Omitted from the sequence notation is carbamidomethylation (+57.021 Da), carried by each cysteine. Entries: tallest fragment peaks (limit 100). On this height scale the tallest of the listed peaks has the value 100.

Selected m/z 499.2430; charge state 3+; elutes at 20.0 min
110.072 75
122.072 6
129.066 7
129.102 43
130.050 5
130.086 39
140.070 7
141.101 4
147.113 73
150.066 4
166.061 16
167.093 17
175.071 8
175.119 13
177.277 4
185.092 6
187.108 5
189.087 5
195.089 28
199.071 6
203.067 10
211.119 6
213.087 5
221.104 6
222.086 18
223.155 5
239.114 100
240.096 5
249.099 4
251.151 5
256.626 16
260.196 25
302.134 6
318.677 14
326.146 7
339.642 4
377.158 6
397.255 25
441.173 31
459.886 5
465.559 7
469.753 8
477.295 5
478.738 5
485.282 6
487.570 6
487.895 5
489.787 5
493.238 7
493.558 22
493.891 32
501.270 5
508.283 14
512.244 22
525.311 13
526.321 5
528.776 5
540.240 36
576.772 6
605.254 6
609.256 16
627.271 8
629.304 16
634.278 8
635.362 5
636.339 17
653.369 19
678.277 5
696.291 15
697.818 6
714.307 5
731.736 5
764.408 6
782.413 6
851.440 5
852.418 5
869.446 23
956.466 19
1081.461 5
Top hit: THSDVSSEQQHLK
Confidence in the match: 99%
Not ruled out: none
Chemical formula: C61H98N20O24
Calculated mass: 1494.7063 Da
Matched intensity: 69%
Bonds covered: 12 of 12
Species: Homo sapiens
Precursor neutral mass: 1494.707 Da
Matched peaks:
- y1 +K, 147.113
- y2 +L, 260.196
- y3 +H, 397.255
- y4 +Q, 525.311
- y5 +Q, 653.369
- y6 +E, 782.413
- y7 +S, 869.446
- y8 +S, 956.466
- y8^2, 478.738
- y11^2 +SDV, 629.304
- y12^3 +H, 465.559
- b2 +TH, 239.114
- b3 +S, 326.146
- b4 +D, 441.173
- b5 +V, 540.240
- b6 +S, 627.271
- b7 +S, 714.307
- y1-H2O, 129.102
- y1-NH3, 130.086
- y4-NH3, 508.283
- y5-NH3, 636.339
- y5-NH3^2, 318.677
- y6-H2O, 764.408
- y7-H2O, 851.440
- y7-NH3, 852.418
- b2-H2O, 221.104
- b6-H2O, 609.256
- b7-H2O, 696.291
- b10-H2O, 1081.461
- a2, 211.119
- a5, 512.244
- prec-H2O^3, 493.238
- int(SS), 175.071
- int(VS), 187.108
- int(SD), 203.067
- int(HL-CO), 223.155
- int(HL), 251.151
- int(SDV), 302.134
- imm. H, 110.072

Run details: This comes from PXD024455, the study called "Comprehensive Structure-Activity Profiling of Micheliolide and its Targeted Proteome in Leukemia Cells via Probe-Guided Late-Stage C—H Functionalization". The sample was prepared from Homo sapiens. Sample details: strain: M9-ENL1; material: cell lysate; extract: neutravidin pull-down with biotinylated micheliolide probe. Proteins were digested with trypsin. Instrument: Q Exactive Plus (fragmentation by HCD).